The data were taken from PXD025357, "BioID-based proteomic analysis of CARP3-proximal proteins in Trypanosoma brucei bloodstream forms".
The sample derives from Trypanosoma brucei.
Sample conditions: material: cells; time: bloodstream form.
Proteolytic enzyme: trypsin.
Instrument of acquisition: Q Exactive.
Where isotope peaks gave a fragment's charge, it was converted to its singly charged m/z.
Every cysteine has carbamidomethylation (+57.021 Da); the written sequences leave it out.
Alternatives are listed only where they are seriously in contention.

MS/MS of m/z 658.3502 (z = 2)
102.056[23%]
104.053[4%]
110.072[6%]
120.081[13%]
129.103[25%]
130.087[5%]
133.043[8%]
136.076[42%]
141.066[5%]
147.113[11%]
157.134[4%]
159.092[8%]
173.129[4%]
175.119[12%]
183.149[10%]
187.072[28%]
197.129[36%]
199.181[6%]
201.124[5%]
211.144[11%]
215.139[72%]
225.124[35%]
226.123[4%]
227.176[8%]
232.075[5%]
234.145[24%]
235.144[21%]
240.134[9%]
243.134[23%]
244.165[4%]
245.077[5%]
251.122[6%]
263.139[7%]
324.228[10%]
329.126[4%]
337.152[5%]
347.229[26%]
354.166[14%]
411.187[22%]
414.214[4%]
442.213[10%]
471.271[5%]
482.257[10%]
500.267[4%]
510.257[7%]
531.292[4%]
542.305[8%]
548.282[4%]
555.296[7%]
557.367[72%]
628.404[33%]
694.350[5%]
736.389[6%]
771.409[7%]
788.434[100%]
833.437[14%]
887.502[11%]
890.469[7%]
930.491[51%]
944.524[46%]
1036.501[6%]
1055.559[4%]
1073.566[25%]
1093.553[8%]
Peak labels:
147.11: y1 +K
234.15: y2 +S
347.23: y3 +L
557.37: y5 +PI
628.40: y6 +A
788.43: y7 +C
887.50: y8 +V
944.52: y9 +G
1073.57: y10 +E
243.13: b2 +EL
129.10: y1-H2O
130.09: y1-NH3
771.41: y7-NH3
1055.56: y10-H2O
225.12: b2-H2O
354.17: b3-H2O
411.19: b4-H2O
510.26: b5-H2O
102.06: a1
215.14: a2
173.13: int. LS-CO
183.15: int. PI-CO
187.07: int. EG
199.18: int. IL-CO
201.12: int. LS
211.14: int. PI
227.18: int. IL
232.08: int. CA
324.23: int. PIL
329.13: int. CAP
442.21: int. CAPI
133.04: Imm-C(cam)
Candidate: ELEGVCAPILSK - 99%
Modifications: only the fixed ones
Molecular formula: C57H98N14O19S
Monoisotopic mass: 1314.6853 Da
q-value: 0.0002
Organism: Trypanosoma brucei